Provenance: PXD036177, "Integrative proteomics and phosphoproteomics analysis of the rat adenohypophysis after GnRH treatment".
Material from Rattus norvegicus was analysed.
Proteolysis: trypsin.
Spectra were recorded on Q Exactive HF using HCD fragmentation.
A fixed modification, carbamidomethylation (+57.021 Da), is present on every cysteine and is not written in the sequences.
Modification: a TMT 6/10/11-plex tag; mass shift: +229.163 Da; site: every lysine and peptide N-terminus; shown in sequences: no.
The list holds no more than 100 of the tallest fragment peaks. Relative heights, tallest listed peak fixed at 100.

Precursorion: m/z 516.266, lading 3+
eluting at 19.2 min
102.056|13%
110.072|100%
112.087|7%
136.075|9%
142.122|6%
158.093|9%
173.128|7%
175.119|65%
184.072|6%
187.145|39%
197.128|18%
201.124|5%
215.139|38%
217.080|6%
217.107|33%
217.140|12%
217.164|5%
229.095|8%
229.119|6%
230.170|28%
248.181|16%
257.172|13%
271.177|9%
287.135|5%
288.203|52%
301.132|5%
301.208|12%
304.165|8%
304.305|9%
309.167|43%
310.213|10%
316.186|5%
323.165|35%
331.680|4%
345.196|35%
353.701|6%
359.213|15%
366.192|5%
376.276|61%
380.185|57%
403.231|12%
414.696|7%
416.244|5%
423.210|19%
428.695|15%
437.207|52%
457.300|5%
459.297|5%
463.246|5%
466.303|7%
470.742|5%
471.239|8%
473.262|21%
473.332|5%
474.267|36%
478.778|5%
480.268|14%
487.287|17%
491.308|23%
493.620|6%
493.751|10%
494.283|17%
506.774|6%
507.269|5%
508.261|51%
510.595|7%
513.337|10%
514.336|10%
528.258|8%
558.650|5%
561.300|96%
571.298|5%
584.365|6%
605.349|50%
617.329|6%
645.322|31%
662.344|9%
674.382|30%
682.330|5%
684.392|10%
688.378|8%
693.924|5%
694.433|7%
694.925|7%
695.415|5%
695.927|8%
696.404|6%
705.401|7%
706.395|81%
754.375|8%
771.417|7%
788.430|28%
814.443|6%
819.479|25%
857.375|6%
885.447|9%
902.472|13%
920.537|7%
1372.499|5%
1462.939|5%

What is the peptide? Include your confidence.
1. DYHNNLSAVER (prob. 99%)

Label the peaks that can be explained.
102.056 (imm E), 110.072 (imm H), 112.087 (imm R-NH3), 136.075 (imm Y), 158.093 (y1-NH3+), 173.128 (int LS-CO), 175.119 (y1+), 201.124 (int LS), 229.095 (int NN), 229.119 (int VE), 230.170 (whole tag), 287.135 (y2-NH3+), 301.132 (int YH), 304.165 (y2+), 323.165 (b3++), 345.196 (b1+), 380.185 (b4++), 403.231 (y3+), 428.695 (b5-NH3++), 437.207 (b5++), 474.267 (y4+), 480.268 (a2+), 493.751 (b6++), 508.261 (b2+), 510.595 (precursor-NH3+++), 528.258 (b7-H2O++), 561.300 (y5+), 617.329 (a3+), 645.322 (b3+), 674.382 (y6+), 788.430 (y7+), 885.447 (y8-NH3+), 902.472 (y8+)

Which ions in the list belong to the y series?
y1, y2, y3, y4, y5, y6, y7 and y8.

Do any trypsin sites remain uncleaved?
The peptide contains none.

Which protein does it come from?
Kelch-like protein 22 (Klhl22, D3ZZC3), residues 408 to 418.

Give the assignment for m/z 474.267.
What appears at m/z 474.267 is y4+, namely the last 4 residues (AVER), charge 1+.